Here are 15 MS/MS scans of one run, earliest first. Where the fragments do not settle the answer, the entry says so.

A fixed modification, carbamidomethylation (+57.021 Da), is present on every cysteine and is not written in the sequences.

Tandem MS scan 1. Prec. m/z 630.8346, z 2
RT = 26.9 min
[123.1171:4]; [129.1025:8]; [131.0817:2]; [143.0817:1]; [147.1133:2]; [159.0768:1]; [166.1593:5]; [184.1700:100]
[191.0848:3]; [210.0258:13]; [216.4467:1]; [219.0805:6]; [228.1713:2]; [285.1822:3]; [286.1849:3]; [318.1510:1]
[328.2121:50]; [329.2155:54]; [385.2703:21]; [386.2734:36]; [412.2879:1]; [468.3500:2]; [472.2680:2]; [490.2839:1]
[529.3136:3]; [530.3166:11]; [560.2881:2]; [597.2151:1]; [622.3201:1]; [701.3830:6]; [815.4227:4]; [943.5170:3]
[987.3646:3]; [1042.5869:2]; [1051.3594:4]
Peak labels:
- y1-H2O+, 129.1025
- y1+, 147.1133
- a2+, 191.0848
- b2+, 219.0805
- b3+, 318.1510
- y8++, 472.2680
- b5+, 560.2881
- prec-NH3++, 622.3201
- y6+, 701.3830
- y7+, 815.4227
- y8+, 943.5170
- y9+, 1042.5869
Best match: SMVKNPETNLK, 0.90

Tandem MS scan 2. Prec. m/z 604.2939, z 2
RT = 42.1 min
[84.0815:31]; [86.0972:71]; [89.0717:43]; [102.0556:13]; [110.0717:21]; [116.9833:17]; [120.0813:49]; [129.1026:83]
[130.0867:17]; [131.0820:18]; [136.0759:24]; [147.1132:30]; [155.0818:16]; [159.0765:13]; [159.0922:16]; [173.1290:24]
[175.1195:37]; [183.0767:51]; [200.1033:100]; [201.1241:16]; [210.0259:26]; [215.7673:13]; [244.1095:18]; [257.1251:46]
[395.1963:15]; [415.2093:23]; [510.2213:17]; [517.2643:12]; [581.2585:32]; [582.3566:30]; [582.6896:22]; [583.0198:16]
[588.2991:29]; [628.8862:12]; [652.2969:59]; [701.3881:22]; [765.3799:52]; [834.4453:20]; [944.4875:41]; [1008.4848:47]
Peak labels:
- immonium K-NH3, 84.0815
- immonium L/I, 86.0972
- y1-H2O+, 129.1026
- y1-NH3+, 130.0867
- y1+, 147.1132
- immonium W, 159.0922
- b2-NH3+, 183.0767
- b2+, 200.1033
- internal-GW, 244.1095
- b3+, 257.1251
- y3+, 395.1963
- y4+, 510.2213
- y5-CH4SO+, 517.2643
- y5+, 581.2585
- y6-CH4SO+, 588.2991
- y6+, 652.2969
- y7-CH4SO+, 701.3881
- y7+, 765.3799
- y9-CH4SO+, 944.4875
- y9+, 1008.4848
Best match: AQGWLAADM[Oxidation]TK, 0.99

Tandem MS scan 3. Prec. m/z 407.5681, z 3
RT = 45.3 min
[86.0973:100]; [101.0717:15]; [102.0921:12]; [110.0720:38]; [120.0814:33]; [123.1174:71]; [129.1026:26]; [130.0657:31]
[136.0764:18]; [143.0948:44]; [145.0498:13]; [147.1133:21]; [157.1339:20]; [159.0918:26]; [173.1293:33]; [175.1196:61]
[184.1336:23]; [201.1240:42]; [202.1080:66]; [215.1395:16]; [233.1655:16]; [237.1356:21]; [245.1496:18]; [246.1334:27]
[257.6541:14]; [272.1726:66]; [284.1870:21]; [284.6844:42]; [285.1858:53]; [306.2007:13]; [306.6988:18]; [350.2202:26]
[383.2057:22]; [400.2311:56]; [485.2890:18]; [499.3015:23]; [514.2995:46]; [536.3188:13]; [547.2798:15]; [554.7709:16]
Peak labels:
- immonium L/I, 86.0973
- immonium Q, 101.0717
- immonium H, 110.0720
- immonium W, 159.0918
- y1+, 175.1196
- y2+, 272.1726
- b3+, 350.2202
- y3-NH3+, 383.2057
- y3+, 400.2311
- y4+, 499.3015
- b5+, 536.3188
Best match: LVHVSWVQPR, 0.99

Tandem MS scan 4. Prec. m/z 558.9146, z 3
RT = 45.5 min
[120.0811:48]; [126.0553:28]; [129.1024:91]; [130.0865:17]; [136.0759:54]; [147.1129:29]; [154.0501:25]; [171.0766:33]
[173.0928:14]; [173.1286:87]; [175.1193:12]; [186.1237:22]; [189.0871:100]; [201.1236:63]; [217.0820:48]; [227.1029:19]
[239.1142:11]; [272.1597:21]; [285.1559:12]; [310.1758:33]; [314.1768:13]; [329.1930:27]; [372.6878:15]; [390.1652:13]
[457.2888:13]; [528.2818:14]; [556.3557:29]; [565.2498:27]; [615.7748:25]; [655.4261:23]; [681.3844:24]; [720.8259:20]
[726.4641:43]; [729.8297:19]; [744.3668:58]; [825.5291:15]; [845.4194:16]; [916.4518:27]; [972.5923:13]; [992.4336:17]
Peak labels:
- immonium F, 120.0811
- y1-H2O+, 129.1024
- y1-NH3+, 130.0865
- immonium Y, 136.0759
- y1+, 147.1129
- a2+, 189.0871
- b2+, 217.0820
- y2+, 310.1758
- y4+, 528.2818
- y9++, 565.2498
- y10++, 615.7748
- y12-H2O++, 720.8259
- y12++, 729.8297
- y8+, 992.4336
Best match: SEEVTHDDYAAFYK, 0.99
Probable co-eluting peptide: SLATPADWQK [z=2] - b2+ 201.1236, b3+ 272.1597, y6+ 744.3668, y7+ 845.4194, y8+ 916.4518

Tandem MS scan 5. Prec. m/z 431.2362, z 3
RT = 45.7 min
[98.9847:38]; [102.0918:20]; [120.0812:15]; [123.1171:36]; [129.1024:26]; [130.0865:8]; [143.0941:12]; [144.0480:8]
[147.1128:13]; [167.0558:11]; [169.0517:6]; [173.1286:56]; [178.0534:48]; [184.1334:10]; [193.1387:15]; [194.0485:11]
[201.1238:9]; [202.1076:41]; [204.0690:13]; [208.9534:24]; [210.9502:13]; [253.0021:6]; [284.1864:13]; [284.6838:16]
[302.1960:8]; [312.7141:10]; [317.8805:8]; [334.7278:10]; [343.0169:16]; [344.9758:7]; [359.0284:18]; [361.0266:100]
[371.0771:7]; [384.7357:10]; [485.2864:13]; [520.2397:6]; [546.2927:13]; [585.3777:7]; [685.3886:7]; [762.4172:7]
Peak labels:
- y1-H2O+, 129.1024
- y1-NH3+, 130.0865
- y1+, 147.1128
- a2+, 173.1286
- b2+, 201.1238
- y9++, 546.2927
- y6+, 762.4172
Best match: SLDTIKQVMEK, 0.90

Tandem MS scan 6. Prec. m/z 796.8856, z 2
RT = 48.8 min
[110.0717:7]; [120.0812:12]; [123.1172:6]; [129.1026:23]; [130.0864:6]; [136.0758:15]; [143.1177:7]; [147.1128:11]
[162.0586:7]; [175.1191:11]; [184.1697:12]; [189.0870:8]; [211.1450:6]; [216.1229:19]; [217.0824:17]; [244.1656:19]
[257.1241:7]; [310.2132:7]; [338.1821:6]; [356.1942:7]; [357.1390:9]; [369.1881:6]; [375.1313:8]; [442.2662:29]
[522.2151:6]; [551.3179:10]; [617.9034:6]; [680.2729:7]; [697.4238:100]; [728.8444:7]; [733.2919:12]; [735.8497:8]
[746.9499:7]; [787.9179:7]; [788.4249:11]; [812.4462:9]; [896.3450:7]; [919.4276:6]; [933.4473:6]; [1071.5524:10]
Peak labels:
- immonium F, 120.0812
- y1-H2O+, 129.1026
- y1-NH3+, 130.0864
- y1+, 147.1128
- a2+, 189.0870
- b2+, 217.0824
- b4-H2O+, 357.1390
- internal-CVD, 375.1313
- b5+, 522.2151
- internal-PPDLK, 551.3179
- y6+, 697.4238
- y7+, 812.4462
- b8+, 896.3450
- y9+, 1071.5524
Best match: SETGFCVDPPDLKK, 0.90

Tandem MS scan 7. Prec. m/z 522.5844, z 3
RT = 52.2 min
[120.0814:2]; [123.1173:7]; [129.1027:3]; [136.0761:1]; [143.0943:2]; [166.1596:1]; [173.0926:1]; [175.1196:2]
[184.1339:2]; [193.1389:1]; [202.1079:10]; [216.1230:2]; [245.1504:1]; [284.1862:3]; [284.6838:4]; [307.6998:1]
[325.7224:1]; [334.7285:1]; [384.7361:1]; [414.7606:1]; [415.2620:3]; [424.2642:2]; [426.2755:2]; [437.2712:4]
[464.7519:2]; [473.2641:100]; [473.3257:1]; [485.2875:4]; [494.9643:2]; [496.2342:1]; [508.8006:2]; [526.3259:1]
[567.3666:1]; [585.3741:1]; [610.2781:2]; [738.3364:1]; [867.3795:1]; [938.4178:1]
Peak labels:
- immonium F, 120.0814
- y3+, 496.2342
- y4+, 610.2781
- y5+, 738.3364
- y6+, 867.3795
- y7+, 938.4178
Best match: GDTAAIVAEQNCFR[Methyl], 0.90

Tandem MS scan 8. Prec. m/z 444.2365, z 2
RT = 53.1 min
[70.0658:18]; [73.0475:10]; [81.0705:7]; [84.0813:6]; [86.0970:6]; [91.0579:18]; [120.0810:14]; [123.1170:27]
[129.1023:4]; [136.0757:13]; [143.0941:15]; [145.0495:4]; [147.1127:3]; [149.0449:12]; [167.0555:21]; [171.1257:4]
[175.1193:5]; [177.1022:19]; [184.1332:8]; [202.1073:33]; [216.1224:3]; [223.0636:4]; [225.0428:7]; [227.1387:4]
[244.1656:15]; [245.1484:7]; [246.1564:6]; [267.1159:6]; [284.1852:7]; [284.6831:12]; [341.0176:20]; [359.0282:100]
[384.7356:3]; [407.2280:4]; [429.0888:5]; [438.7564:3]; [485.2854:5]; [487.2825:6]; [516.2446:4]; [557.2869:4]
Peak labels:
- immonium P, 70.0658
- immonium K-NH3, 84.0813
- immonium L/I, 86.0970
- immonium F, 120.0810
- y1-H2O+, 129.1023
- immonium Y, 136.0757
- y1+, 147.1127
- a2+, 177.1022
- y2-NH3+, 227.1387
- y2+, 244.1656
- y3+, 407.2280
Best match: GFYLYPK, 0.90

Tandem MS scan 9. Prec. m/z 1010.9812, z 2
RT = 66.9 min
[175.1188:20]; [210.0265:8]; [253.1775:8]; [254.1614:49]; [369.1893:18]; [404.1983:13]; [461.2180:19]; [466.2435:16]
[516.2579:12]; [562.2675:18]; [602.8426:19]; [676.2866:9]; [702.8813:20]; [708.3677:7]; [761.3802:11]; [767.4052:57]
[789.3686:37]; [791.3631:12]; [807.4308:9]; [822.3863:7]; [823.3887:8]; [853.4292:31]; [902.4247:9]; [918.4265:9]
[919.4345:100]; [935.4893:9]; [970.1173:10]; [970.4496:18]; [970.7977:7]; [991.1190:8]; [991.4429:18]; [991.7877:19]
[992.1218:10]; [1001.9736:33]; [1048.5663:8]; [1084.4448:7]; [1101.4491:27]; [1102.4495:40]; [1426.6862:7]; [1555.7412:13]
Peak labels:
- y1+, 175.1188
- y3+, 466.2435
- y9++, 602.8426
- y11++, 702.8813
- y5+, 708.3677
- y12++, 767.4052
- y6+, 807.4308
- y14++, 853.4292
- y7+, 935.4893
- prec-H2O++, 1001.9736
- y8+, 1048.5663
- b13+, 1426.6862
- b14+, 1555.7412
Best match: [Acetyl]-SGEGDEAERLQVLEQYR, 0.99

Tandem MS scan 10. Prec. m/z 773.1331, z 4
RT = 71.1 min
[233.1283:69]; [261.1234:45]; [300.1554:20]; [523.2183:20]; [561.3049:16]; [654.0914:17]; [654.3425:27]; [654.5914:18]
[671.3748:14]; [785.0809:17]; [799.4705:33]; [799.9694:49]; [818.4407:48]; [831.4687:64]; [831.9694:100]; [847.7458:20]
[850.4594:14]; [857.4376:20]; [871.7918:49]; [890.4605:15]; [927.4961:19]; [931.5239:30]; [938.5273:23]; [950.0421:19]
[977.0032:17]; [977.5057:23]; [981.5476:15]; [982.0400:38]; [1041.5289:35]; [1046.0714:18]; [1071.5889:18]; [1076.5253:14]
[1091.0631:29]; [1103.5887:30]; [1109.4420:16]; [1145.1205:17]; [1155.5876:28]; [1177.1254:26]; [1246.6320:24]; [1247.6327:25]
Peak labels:
- b3+, 300.1554
- y22+++, 857.4376
- y17++, 977.0032
- y17++ iso1, 977.5057
- y18++, 1041.5289
- y19++, 1091.0631
- y20++, 1155.5876
Best match: EGLYGPYEVEVQERAPETDFGISTFKK, 0.60

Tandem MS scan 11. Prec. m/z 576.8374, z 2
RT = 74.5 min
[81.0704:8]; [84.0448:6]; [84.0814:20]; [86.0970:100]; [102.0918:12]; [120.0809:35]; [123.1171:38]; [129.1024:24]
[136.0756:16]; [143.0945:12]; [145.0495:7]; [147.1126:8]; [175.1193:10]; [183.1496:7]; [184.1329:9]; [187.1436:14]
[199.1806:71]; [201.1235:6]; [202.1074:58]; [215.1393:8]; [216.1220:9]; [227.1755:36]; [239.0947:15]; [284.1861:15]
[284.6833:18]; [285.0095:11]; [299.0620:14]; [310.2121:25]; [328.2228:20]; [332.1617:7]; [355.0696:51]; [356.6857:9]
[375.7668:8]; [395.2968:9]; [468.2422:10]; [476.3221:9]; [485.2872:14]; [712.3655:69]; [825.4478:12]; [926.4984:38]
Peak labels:
- immonium K-NH3, 84.0814
- immonium L/I, 86.0970
- immonium F, 120.0809
- y1-H2O+, 129.1024
- immonium Y, 136.0756
- y1+, 147.1126
- internal-LT-CO, 187.1436
- a2+, 199.1806
- y2-NH3+, 201.1235
- internal-LT, 215.1393
- b2+, 227.1755
- b3-H2O+, 310.2121
- b3+, 328.2228
- internal-PFS, 332.1617
- y6++, 356.6857
- y4+, 468.2422
- y6+, 712.3655
- y7+, 825.4478
- y8+, 926.4984
Best match: LLTLPFSYAK, 0.99

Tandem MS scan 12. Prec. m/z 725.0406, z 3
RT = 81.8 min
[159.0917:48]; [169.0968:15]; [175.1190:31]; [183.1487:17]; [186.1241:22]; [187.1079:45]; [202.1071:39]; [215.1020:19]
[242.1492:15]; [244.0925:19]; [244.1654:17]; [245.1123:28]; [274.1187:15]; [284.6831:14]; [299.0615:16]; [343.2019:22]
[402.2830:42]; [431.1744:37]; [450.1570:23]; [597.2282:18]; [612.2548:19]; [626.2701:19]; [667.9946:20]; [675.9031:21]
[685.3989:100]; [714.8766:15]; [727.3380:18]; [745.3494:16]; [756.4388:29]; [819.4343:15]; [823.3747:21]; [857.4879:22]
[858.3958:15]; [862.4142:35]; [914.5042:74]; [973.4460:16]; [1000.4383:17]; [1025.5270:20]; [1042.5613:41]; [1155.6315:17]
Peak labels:
- immonium W, 159.0917
- internal-AP, 169.0968
- internal-DV-CO, 187.1079
- internal-DV, 215.1020
- internal-LQ, 242.1492
- b2+, 244.0925
- internal-SW, 274.1187
- y6++, 343.2019
- y3+, 402.2830
- y6+, 685.3989
- y13++, 714.8766
- b7-H2O+, 727.3380
- b7+, 745.3494
- y7+, 756.4388
- y8+, 857.4879
- y9+, 914.5042
- b9-H2O+, 1000.4383
- y10-NH3+, 1025.5270
- y10+, 1042.5613
- y11+, 1155.6315
Best match: QDGPSFLSWLQGTAPADVRK, 0.90

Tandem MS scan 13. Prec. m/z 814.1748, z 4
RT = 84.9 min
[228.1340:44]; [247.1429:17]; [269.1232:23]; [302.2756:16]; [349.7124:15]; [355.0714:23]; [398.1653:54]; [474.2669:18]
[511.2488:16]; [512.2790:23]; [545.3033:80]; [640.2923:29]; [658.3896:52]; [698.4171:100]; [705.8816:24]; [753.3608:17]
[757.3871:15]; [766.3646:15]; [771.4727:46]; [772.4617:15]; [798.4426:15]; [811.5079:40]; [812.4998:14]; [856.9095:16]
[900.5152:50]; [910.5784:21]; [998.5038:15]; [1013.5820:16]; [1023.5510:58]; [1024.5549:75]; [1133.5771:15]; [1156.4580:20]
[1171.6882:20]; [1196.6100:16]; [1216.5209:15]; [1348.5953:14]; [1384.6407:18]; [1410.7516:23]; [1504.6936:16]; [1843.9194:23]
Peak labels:
- b3+, 228.1340
- internal-PGN, 269.1232
- internal-PGNE, 398.1653
- y4+, 474.2669
- internal-PGNEL, 511.2488
- y5+, 545.3033
- internal-PGNELE, 640.2923
- y6+, 658.3896
- y13++, 705.8816
- y28++++, 757.3871
- y7+, 771.4727
- b17-H2O++, 856.9095
- y8+, 900.5152
- y13+, 1410.7516
- b18+, 1843.9194
Best match: AGVIGVSEDVIR[Methyl]GDCSTLPGNELELIAQQAK, 0.90

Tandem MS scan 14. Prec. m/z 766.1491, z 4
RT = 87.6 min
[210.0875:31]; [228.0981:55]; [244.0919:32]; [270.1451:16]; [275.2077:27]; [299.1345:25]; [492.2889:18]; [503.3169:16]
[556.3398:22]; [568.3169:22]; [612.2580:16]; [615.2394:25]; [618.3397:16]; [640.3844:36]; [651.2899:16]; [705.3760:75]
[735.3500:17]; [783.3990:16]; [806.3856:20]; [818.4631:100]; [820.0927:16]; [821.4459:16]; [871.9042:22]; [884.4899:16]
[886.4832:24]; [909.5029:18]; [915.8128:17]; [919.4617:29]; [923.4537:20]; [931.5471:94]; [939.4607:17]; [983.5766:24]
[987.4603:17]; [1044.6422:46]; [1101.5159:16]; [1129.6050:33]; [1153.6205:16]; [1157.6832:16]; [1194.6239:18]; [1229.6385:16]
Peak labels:
- b3-H2O+, 228.0981
- internal-EGG, 244.0919
- y2+, 275.2077
- b4-H2O+, 299.1345
- y4+, 503.3169
- internal-PDTWD, 615.2394
- y5+, 618.3397
- y6+, 705.3760
- y7+, 818.4631
- y22+++, 820.0927
- y15++, 886.4832
- y25+++, 915.8128
- y8+, 931.5471
- y9+, 1044.6422
- y20++, 1129.6050
- y22++, 1229.6385
Best match: GSTASSLAEGGPFKPDTWDILLISDLDKK, 0.90

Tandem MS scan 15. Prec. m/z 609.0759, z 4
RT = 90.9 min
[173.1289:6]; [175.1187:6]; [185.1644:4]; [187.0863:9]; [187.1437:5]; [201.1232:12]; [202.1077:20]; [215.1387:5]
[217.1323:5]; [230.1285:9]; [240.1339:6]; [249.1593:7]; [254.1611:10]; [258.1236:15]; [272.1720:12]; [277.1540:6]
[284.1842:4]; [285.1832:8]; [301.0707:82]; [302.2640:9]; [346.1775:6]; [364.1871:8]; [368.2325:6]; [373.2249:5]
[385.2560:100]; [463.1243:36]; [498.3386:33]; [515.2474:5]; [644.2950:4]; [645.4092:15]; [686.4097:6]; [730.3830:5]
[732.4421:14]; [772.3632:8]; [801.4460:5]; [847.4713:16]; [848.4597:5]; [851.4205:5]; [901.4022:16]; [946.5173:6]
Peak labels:
- internal-TI-CO, 187.1437
- internal-TI, 215.1387
- a2+, 230.1285
- internal-PR, 254.1611
- b2+, 258.1236
- y3-NH3+, 368.2325
- internal-PFK, 373.2249
- y3+, 385.2560
- y4+, 498.3386
- internal-EKQE, 515.2474
- y5+, 645.4092
- y6+, 732.4421
- b6+, 772.3632
- y7+, 847.4713
- b14++, 851.4205
- b7+, 901.4022
Best match: AWEKQEEPFKTIVDSFLPRL, 0.90

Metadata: The origin of the sample is Ectocarpus siliculosus. Sample details: strain: Ec32; material: histones from isolated nuclei; extract: acid-extracted histones, SDS-PAGE gel band, protease digest. Digest: trypsin. The mass spectrometer used was Q Exactive HF-X, with HCD as the fragmentation method.